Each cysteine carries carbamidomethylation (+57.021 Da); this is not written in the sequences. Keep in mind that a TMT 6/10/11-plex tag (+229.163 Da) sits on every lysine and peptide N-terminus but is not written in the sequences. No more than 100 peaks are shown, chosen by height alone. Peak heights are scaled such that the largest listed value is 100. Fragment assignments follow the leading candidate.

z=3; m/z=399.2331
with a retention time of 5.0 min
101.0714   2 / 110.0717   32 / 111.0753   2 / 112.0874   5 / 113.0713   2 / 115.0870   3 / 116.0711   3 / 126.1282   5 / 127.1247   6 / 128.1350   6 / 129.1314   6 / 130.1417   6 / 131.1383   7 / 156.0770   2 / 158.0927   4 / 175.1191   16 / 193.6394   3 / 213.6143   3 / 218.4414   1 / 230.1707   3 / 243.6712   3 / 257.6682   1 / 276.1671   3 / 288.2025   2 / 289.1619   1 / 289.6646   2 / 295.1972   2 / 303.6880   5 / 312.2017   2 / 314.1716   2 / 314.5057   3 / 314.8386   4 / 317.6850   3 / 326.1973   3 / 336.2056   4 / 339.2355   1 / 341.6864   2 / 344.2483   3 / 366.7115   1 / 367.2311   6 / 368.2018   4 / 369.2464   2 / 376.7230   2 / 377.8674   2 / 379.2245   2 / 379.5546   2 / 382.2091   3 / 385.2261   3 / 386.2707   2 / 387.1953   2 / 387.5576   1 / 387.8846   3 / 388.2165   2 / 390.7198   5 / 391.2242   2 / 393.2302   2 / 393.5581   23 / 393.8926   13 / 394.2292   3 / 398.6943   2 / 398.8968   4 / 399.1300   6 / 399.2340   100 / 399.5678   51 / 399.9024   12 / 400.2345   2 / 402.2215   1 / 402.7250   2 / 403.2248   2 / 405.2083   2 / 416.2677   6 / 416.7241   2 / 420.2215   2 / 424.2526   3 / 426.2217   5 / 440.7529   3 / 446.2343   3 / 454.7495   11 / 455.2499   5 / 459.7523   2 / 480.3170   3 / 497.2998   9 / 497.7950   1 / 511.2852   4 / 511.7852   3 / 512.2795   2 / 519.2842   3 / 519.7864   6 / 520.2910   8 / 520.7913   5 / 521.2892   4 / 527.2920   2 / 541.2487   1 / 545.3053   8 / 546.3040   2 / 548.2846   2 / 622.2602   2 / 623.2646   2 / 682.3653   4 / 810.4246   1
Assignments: 101.0714 is immonium Q, 110.0717 is immonium H, 111.0753 is immonium H iso1, 112.0874 is immonium R-17, 126.1282 is tag reporter, 127.1247 is tag reporter, 128.1350 is tag reporter, 129.1314 is tag reporter, 130.1417 is tag reporter, 131.1383 is tag reporter, 158.0927 is y1-17, 175.1191 is y1, 193.6394 is b1^2, 230.1707 is whole tag, 257.6682 is b2^2, 288.2025 is y2, 317.6850 is b3-17^2, 326.1973 is b3^2, 341.6864 is y5^2, 382.2091 is b4-17^2, 386.2707 is b1, 390.7198 is b4^2, 391.2242 is b4^2 iso1, 393.2302 is precursor-18^3, 393.5581 is precursor-17^3, 393.8926 is precursor-17^3 iso1, 394.2292 is precursor-17^3 iso2, 399.2340 is precursor^3, 399.5678 is precursor^3 iso1, 399.9024 is precursor^3 iso2, 400.2345 is precursor^3 iso3, 416.2677 is y3, 446.2343 is b5-17^2, 454.7495 is b5^2, 455.2499 is b5^2 iso1, 497.2998 is b2-17, 511.2852 is b6^2, 511.7852 is b6^2 iso1, 527.2920 is y4-18, 545.3053 is y4, 546.3040 is y4 iso1, 682.3653 is y5, 810.4246 is y6
Top candidate: RQHEQLR
Match confidence: firm, 99%
Not ruled out: none
Molecular formula: C47[13C]4H87N18[15N]O14
Theoretical neutral mass: 1194.6784 Da
Precursor error: -0.8 ppm
Share of listed intensity explained: 72%
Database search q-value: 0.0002
Observed mass: 1194.677 Da
Order not fixed by the main ion series: none

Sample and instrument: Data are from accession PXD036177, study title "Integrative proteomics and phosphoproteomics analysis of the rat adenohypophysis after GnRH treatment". The sample material stems from Rattus norvegicus. Conditions of this sample: material: adenohypophysis; multiplexed conditions: negative control and GnRH (gonadorelin) treated. The protease used was trypsin. The measurements used Q Exactive HF as the mass spectrometer and HCD for fragmentation.